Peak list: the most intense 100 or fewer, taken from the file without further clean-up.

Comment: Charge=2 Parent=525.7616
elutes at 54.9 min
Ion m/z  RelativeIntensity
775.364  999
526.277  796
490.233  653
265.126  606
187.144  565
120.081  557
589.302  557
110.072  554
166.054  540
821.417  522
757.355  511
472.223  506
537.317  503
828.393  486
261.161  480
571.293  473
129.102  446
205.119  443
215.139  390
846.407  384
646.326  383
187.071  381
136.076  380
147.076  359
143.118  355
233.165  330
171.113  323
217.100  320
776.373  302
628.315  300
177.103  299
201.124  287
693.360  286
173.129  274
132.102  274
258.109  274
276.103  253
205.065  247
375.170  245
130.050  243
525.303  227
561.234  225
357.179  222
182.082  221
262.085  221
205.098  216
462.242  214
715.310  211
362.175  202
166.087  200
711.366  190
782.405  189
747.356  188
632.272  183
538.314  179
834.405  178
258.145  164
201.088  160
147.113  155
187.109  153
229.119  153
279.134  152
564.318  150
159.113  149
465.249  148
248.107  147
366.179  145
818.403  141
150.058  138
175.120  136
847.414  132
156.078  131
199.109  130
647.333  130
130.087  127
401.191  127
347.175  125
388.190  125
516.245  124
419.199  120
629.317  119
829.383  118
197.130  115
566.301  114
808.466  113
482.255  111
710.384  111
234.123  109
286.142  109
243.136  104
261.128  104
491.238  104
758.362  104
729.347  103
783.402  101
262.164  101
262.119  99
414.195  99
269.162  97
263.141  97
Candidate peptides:
1) TIM[+15.9949]GAVGEAVS (high, 99%)
Mods: oxidation on M3
Elemental formula: C43H75N11O17S
Precursor error: +2.2 ppm
Bonds covered: 8 of 10
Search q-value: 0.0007
From protein: Hemoglobin subunit alpha (hbaa1, Q803Z5)
Residues: 63-73
Termini: one end was not made by the enzyme
Order not fixed by the main ion series: T1-I2, V10-S11
Fragment assignments: 187.109 is y2-H2O+, 187.144 is a2+, 197.130 is b2-H2O+, 205.119 is y2+, 215.139 is b2+, 258.109 is int(GEA), 258.145 is y3-H2O+, 276.103 is int(M[+15.9949]GA), 286.142 is int(VGE), 357.179 is int(AVGE), 362.175 is b3+, 375.170 is int(M[+15.9949]GAV), 401.191 is b4-H2O+, 419.199 is b4+, 462.242 is a5+, 472.223 is b5-H2O+, 490.233 is b5+, 491.238 is b5+ iso1, 525.303 is b6-CH4SO+, 571.293 is b6-H2O+, 589.302 is b6+, 628.315 is b7-H2O+, 629.317 is b7-H2O+ iso1, 646.326 is b7+, 647.333 is b7+ iso1, 711.366 is b8-CH4SO+, 757.355 is b8-H2O+, 758.362 is b8-H2O+ iso1, 775.364 is b8+, 776.373 is b8+ iso1, 782.405 is b9-CH4SO+, 783.402 is b9-CH4SO+ iso1, 828.393 is b9-H2O+, 846.407 is b9+, 847.414 is b9+ iso1

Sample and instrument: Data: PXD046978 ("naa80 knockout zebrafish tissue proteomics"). Sample from Danio rerio. Zebrafish carrying CRISPR knockout alleles of naa80, the actin N-terminal acetyltransferase, were used to test whether Naa80 acetylates actins in vivo. Skeletal muscle, heart and gut from wild-type, heterozygous and homozygous (two allele) adult fish were analysed by shotgun proteomics to read actin N-terminal acetylation status. Proteins were digested with trypsin. The mass spectrometer used was Orbitrap Exploris 480, with HCD as the fragmentation method.